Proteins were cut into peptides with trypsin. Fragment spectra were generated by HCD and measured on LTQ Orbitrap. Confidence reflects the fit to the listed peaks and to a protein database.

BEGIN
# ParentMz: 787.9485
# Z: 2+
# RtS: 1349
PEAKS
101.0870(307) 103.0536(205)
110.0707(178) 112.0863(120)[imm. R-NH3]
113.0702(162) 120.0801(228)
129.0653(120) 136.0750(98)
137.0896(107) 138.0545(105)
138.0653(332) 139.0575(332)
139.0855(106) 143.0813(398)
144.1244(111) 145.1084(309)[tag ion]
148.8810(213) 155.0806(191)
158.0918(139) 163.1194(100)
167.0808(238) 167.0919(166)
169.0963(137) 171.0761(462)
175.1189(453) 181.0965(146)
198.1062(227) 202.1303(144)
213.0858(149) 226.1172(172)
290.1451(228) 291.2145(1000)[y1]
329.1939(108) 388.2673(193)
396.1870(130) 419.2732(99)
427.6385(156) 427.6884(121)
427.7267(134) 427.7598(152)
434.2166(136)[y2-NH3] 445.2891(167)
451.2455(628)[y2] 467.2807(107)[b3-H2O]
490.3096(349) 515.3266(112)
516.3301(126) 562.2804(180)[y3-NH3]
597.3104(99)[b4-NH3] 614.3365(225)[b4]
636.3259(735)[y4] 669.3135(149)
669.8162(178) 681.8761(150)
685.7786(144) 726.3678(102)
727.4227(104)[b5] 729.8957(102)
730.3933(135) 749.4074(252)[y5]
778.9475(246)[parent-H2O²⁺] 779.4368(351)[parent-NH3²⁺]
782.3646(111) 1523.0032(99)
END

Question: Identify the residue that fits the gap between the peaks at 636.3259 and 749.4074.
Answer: Subtraction gives 113.0815, which matches the residue mass of leucine or isoleucine (L/I) (113.0841).

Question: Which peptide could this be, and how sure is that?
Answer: (+144.10)-RPSEIVIGQC(+57.02)K(+144.10) - confident, 99%